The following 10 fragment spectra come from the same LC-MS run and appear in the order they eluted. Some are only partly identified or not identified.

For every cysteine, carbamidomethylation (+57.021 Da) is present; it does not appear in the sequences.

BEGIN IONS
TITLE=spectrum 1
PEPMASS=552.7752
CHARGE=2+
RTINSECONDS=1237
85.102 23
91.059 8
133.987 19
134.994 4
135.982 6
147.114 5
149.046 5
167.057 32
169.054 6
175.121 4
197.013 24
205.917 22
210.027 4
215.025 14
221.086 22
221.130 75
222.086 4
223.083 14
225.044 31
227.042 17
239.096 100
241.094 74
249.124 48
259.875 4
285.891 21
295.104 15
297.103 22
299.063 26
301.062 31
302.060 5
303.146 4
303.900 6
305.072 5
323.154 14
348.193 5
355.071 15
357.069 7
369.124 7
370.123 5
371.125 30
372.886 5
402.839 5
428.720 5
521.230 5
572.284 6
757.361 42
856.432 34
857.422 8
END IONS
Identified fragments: a2 at 221.130, b2 at 249.124, y8 at 757.361, y9 at 856.432, y6 at 572.284, y1 at 147.114, b3 at 348.193, y9²⁺ at 428.720
Best candidate: TFVGQSGSGHK [90%]
Theoretical neutral mass: 1103.5360 Da; Error: -0.1 ppm; Explained intensity: 24%; Bonds covered: 4 of 10

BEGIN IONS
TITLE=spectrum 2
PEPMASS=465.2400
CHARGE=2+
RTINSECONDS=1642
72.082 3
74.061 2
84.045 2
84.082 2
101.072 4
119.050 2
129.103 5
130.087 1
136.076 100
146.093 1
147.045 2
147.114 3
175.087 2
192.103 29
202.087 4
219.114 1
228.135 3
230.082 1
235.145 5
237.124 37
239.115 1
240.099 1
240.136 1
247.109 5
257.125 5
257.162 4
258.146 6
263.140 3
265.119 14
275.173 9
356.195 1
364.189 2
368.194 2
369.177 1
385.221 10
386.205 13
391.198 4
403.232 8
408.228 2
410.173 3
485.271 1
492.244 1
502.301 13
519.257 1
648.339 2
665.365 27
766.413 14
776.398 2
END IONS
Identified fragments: imm Y at 136.076, a2 at 237.124, y5 at 665.365, y6 at 766.413, b2 at 265.119, y4 at 502.301, y3-NH3 at 386.205, y3-H2O at 385.221, y2 at 275.173, y3 at 403.232, y2-NH3 at 258.146, int. YV-CO at 235.145, b2-H2O at 247.109, y1-H2O at 129.103, int. QQ at 257.125, y2-H2O at 257.162, int. YVQ at 391.198, imm Q at 101.072, y1 at 147.114, b3-H2O at 410.173, int. VQ at 228.135, int. YV at 263.140, imm V at 72.082, imm Q-NH3 at 84.045, y5-NH3 at 648.339, imm K-NH3 at 84.082, int. TYV at 364.189, imm T at 74.061, y1-NH3 at 130.087, int. VQQ at 356.195, int. YVQQ at 519.257, y4-NH3 at 485.271
Best candidate: YTYVQQK [99%]
Theoretical neutral mass: 928.4654 Da; Error: +0.0 ppm; Explained intensity: 85%; Bonds covered: 6 of 6

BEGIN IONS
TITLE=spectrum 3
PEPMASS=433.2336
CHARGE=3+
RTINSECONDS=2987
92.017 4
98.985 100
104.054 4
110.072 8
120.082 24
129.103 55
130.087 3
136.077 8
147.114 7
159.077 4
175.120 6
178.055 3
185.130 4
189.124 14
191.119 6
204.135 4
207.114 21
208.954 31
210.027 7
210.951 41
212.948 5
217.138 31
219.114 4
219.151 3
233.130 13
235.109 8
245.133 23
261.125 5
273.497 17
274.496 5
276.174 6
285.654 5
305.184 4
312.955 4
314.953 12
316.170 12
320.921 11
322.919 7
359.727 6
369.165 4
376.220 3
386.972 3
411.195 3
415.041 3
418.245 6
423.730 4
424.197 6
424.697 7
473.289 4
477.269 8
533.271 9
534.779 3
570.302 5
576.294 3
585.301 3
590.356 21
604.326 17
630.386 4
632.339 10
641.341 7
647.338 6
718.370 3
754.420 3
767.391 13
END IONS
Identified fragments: y1-H2O at 129.103, imm H at 110.072, y1 at 147.114, y7 at 641.341, y6 at 570.302, y6²⁺ at 285.654, y2 at 204.135, y3 at 305.184, y13²⁺ at 585.301, y1-NH3 at 130.087, y12²⁺ at 534.779, b13²⁺ at 576.294, y8 at 754.420, y4 at 376.220
Best candidate: KTGADAIAHGATGK [90%]
Theoretical neutral mass: 1296.6786 Da; Error: +0.3 ppm; Explained intensity: 16%; Bonds covered: 9 of 13

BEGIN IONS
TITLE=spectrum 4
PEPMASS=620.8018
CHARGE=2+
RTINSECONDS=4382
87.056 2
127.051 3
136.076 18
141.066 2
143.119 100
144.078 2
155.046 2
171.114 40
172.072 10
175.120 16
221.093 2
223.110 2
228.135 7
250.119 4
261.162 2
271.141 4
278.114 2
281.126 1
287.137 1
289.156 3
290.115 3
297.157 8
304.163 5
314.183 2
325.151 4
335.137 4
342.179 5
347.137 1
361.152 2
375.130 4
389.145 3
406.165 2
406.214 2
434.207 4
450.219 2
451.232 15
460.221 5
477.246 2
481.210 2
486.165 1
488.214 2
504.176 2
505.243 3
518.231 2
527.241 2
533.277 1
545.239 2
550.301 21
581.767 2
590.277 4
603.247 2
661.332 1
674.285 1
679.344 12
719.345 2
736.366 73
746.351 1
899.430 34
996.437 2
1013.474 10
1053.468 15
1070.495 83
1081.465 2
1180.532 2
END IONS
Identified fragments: a2 at 143.119, y9 at 1070.495, y6 at 736.366, b2 at 171.114, y7 at 899.430, y4 at 550.301, imm Y at 136.076, y1 at 175.120, y9-NH3 at 1053.468, y3 at 451.232, y5 at 679.344, int. GN at 172.072, y8 at 1013.474, b3 at 228.135, b4 at 342.179, y2 at 304.163, b4-NH3 at 325.151, int. GNY at 335.137, int. NY-CO at 250.119, int. VGN at 271.141, y3-NH3 at 434.207, b5 at 505.243, a5 at 477.246, y7²⁺ at 450.219, b5-NH3 at 488.214, a4 at 314.183, imm N at 87.056, int. NY at 278.114, int. GN-CO at 144.078, y9-NH3²⁺ at 527.241, b6-NH3 at 545.239, int. YG at 221.093, y6-NH3 at 719.345, b7-NH3 at 674.285, y2-NH3 at 287.137, y5-H2O at 661.332, y4-NH3 at 533.277
Best candidate: AVGNYGEVFER [99%]
Theoretical neutral mass: 1239.5884 Da; Error: +0.5 ppm; Explained intensity: 88%; Bonds covered: 9 of 10

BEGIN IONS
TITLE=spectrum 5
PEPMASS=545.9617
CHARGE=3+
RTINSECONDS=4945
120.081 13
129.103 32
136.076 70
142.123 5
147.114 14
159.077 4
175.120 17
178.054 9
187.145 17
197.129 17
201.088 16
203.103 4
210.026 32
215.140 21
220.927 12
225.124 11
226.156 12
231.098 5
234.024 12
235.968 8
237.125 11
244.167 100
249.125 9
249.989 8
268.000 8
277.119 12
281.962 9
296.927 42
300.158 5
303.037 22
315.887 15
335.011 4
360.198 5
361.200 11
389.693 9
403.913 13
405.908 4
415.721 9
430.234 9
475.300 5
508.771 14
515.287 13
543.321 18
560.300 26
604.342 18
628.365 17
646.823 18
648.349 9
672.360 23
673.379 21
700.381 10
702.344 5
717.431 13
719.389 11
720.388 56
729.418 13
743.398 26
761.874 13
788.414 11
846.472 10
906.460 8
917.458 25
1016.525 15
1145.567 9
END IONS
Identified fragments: y1-H2O at 129.103, y5 at 604.342, y12²⁺ at 628.365, y1 at 147.114, y6 at 717.431, b8 at 719.389, y14²⁺ at 700.381, y7 at 846.472, b7 at 648.349, y4 at 475.300, b8²⁺ at 360.198
Best candidate: VHGSPLGAAEIEATRK [90%]
Theoretical neutral mass: 1634.8740 Da; Error: -6.6 ppm; Explained intensity: 14%; Bonds covered: 9 of 15
Likely also present: VKDTAITYAELADPK, 3+, precursor 545.63. Ions: y2 at 244.167, y4 at 430.234, b5 at 515.287, y6 at 672.360, b7 at 729.418, y7 at 743.398, y8 at 906.460

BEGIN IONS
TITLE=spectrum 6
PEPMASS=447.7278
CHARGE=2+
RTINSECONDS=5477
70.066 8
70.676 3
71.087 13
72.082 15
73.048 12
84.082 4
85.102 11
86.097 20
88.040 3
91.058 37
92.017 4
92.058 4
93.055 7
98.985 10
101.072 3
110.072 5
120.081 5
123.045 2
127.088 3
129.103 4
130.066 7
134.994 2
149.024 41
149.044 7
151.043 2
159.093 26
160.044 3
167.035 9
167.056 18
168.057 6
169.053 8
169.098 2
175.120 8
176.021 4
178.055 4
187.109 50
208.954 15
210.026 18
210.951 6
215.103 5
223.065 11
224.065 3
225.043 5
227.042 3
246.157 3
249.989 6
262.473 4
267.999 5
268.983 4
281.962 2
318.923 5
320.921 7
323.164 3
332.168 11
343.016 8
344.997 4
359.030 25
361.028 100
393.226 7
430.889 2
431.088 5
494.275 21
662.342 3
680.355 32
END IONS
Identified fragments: a2 at 187.109, y5 at 680.355, imm W at 159.093, y4 at 494.275, imm V at 72.082, y5-NH3²⁺ at 332.168, y1 at 175.120, y3 at 393.226, imm F at 120.081, b2 at 215.103, y5-H2O at 662.342, a1 at 88.040, y2 at 246.157
Best candidate: DVWTFAR [98%]
Theoretical neutral mass: 893.4396 Da; Error: +1.7 ppm; Explained intensity: 27%; Bonds covered: 5 of 6

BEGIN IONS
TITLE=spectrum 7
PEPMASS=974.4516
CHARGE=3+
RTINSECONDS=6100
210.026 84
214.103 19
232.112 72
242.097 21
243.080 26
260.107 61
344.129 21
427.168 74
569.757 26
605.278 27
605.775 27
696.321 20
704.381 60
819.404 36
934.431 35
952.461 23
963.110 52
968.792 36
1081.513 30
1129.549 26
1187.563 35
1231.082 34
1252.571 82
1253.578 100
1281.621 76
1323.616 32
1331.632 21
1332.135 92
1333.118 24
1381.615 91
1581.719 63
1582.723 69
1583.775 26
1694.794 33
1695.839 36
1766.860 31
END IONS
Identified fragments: y11 isotope at 1253.578, y12 at 1381.615, y11 at 1252.571, a2 at 232.112, y14 isotope at 1582.723, y14 at 1581.719, b2 at 260.107, y6 at 704.381, parent-NH3³⁺ at 968.792, y7 at 819.404, y8 at 934.431, y15 at 1694.794, b13-NH3 at 1323.616, y9 at 1081.513, b12-H2O²⁺ isotope at 605.775, b12-H2O²⁺ at 605.278, b2-NH3 at 243.080, y21²⁺ at 1129.549, b11-H2O²⁺ at 569.757, y25²⁺ at 1331.632, b3-NH3 at 344.129, b2-H2O at 242.097
Best candidate: QMTTSDAANVHALSIEGNFDDCQGLVK [90%]
Theoretical neutral mass: 2920.3331 Da; Error: -0.1 ppm; Explained intensity: 61%; Bonds covered: 10 of 26

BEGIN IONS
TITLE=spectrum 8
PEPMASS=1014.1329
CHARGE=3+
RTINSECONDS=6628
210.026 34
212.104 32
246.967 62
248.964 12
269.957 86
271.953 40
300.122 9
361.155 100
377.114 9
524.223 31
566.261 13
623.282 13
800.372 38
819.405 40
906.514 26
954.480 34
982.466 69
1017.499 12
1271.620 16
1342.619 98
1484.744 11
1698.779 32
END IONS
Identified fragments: y3 at 361.155, y13 at 1342.619, b13²⁺ at 800.372, b14 at 1698.779, y4 at 524.223, int. PPQGGE at 566.261, y5 at 623.282, b3 at 377.114
Best candidate: TCDIKDPNQNINWVPPQGGEGPVYPNM [60%]; else something unlisted [40%]

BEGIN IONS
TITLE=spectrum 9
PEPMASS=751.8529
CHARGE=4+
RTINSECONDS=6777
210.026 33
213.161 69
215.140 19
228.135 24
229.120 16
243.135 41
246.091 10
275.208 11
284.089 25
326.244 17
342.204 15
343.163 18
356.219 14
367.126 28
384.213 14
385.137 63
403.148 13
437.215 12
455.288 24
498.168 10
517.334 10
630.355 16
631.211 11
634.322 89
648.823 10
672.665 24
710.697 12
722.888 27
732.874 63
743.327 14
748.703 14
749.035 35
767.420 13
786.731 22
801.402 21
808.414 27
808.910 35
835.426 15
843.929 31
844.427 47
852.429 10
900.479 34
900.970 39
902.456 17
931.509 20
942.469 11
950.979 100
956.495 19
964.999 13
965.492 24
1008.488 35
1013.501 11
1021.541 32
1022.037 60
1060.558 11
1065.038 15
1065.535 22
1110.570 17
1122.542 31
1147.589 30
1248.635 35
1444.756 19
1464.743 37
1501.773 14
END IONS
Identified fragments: y17²⁺ at 950.979, y17³⁺ at 634.322, b4-H2O at 385.137, y13²⁺ at 732.874, y13 at 1464.743, y20³⁺ isotope at 749.035, y18²⁺ at 1008.488, y20²⁺ at 1122.542, b3-H2O at 284.089, y18³⁺ at 672.665, y19²⁺ isotope at 1065.535, y14²⁺ at 801.402, int. NLD at 343.163, y10 at 1110.570, y16²⁺ at 902.456, y5 at 630.355, int. LDI at 342.204, y19²⁺ at 1065.038, y20³⁺ at 748.703, y6²⁺ at 384.213, y6 at 767.420, b4 at 403.148, int. PTTH at 437.215, y17-NH3²⁺ at 942.469, b6-NH3 at 631.211, y11²⁺ at 648.823
Best candidate: EGDTMNLDIDPTTHPAWTGGQHNLLDR [90%]
Theoretical neutral mass: 3003.3781 Da; Error: +1.5 ppm; Explained intensity: 44%; Bonds covered: 12 of 26
Likely also present: IVLELANGPVTSEADEVLEKK, 3+, precursor 752.08. Ions: b2 at 213.161, y2 at 275.208, b3 at 326.244, b4 at 455.288, y4 at 517.334, y8 at 931.509, y9 at 1060.558, y10 at 1147.589, y11 at 1248.635, y13 at 1444.756, y14 at 1501.773

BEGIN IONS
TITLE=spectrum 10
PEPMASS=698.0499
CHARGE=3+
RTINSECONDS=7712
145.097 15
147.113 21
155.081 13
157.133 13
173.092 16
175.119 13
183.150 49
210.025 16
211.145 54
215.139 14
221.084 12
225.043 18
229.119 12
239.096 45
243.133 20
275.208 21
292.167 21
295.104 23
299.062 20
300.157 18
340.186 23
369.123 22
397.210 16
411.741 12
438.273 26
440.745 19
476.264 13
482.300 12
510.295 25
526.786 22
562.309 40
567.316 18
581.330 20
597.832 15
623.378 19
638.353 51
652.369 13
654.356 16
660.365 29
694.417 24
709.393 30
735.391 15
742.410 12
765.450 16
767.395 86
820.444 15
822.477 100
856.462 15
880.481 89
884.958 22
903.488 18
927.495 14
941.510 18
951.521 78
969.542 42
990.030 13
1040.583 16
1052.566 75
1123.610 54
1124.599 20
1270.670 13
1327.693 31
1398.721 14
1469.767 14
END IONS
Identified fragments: b9 at 822.477, y7 at 880.481, y6 at 767.395, y8 at 951.521, y9 at 1052.566, b2 at 211.145, y10 at 1123.610, y5 at 638.353, a2 at 183.150, b10 at 969.542, y10²⁺ at 562.309, y12 at 1327.693, y3 at 438.273, b5 at 510.295, b7 at 694.417, int. PLE at 340.186, y9²⁺ at 526.786, y17²⁺ at 884.958, y1 at 147.113, int. YK at 292.167, y2 at 275.208, int. PLEGIA at 581.330, int. LE at 243.133, b6 at 623.378, y7²⁺ at 440.745, y18²⁺ at 941.510, y4 at 567.316, int. LEG at 300.157, b8 at 765.450, int. AT at 173.092, int. PLEG at 397.210, b11 at 1040.583, y16²⁺ at 820.444, int. AT-CO at 145.097, y14²⁺ at 735.391, y13 at 1398.721, int. LE-CO at 215.139, y14 at 1469.767, y19²⁺ at 990.030, y11 at 1270.670, y8²⁺ at 476.264, int. AT-H2O at 155.081, a5 at 482.300
Best candidate: IPLEGIAAGFATALEAEYKK [99%]
Theoretical neutral mass: 2091.1252 Da; Error: +1.3 ppm; Explained intensity: 77%; Bonds covered: 19 of 19

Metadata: Enzymatic digestion was performed using trypsin. The experiment used Q Exactive as its mass spectrometer.